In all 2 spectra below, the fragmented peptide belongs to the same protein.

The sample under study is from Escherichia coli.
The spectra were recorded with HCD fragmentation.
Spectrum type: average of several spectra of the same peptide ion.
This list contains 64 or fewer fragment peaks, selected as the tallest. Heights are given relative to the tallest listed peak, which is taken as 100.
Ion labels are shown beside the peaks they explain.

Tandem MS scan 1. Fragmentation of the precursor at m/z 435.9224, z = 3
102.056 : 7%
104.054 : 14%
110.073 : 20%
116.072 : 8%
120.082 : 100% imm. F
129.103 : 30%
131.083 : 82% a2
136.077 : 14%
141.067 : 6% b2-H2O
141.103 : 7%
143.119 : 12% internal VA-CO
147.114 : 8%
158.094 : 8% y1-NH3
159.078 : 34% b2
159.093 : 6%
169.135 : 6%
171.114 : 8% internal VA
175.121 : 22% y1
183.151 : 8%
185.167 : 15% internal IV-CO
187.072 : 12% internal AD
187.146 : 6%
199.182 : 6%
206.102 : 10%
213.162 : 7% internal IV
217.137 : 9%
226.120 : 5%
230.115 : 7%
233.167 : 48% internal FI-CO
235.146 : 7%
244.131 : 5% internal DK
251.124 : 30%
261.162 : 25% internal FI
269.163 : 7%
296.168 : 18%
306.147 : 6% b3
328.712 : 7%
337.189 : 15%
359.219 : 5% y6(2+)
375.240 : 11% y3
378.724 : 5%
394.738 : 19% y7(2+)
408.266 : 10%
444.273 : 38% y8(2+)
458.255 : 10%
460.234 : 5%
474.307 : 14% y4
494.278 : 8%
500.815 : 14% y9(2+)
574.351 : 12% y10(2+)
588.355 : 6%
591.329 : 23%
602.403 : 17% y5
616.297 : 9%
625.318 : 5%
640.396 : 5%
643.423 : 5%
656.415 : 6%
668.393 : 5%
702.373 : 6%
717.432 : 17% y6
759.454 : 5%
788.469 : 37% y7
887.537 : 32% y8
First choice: SAFIVADKVTVR
Confidence: 99%

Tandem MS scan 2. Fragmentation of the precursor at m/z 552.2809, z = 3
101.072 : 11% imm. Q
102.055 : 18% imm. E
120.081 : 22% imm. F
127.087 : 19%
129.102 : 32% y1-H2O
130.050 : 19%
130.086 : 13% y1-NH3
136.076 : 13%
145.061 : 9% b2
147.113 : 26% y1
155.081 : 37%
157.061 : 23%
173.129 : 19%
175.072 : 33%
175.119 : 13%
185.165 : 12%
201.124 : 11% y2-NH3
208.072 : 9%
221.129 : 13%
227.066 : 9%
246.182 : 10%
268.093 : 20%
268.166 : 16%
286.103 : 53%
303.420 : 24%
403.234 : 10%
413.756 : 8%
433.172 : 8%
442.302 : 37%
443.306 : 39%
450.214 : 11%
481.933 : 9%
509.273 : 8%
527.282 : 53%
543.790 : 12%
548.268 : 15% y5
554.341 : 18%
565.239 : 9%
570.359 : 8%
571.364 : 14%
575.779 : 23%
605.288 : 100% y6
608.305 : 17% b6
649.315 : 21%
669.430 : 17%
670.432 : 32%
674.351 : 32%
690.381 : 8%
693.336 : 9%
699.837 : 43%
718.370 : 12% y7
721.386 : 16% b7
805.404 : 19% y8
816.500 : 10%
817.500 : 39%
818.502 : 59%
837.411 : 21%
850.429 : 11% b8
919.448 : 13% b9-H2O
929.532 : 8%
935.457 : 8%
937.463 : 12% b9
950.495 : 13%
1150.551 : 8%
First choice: SGTKSFLESLGSDQAK
Confidence: 99%

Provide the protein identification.
Chaperone protein HtpG (htpG, P0A6Z3).

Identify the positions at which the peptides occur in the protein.
SGTKSFLESLGSDQAK (100-115), SAFIVADKVTVR (129-140).

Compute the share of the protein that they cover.
They cover 4% of the protein, 28 of its 624 residues.